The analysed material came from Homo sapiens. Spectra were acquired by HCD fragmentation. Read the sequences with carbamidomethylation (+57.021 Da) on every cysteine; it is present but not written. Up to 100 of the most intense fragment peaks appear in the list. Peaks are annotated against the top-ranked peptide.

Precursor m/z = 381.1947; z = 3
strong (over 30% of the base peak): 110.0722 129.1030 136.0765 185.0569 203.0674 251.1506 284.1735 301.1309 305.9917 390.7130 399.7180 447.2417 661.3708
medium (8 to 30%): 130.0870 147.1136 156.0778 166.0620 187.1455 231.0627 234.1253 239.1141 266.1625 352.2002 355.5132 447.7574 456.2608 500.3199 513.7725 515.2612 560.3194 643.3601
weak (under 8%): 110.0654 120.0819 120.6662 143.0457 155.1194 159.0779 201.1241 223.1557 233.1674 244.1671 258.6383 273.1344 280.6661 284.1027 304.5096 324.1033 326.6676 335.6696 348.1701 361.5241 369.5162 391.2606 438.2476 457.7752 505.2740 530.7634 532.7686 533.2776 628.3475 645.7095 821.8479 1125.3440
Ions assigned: 147.1136 -> y1; 284.1735 -> y2; 447.2417 -> y3; 560.3194 -> y4; 280.6661 -> y4^2+; 661.3708 -> y5; 399.7180 -> y6^2+; 456.2608 -> y7^2+; 304.5096 -> y7^3+; 513.7725 -> y8^2+; 231.0627 -> b2; 348.1701 -> b6^2+; 129.1030 -> y1-18; 130.0870 -> y1-17; 266.1625 -> y2-18; 643.3601 -> y5-18; 390.7130 -> y6-18^2+; 203.0674 -> a2; 223.1557 -> internal-LH-28; 239.1141 -> internal-HT; 251.1506 -> internal-LH; 273.1344 -> internal-YH-28; 301.1309 -> internal-YH; 352.2002 -> internal-LHT; 515.2612 -> internal-HTLY; 110.0722 -> imm. H; 136.0765 -> imm. Y
What it could be:
1. DDLHTLYHK | 99%
Precursor error: +5.2 ppm
Share of listed intensity explained: 68%
Backbone bonds with an ion: 8 of 8
Organism: Homo sapiens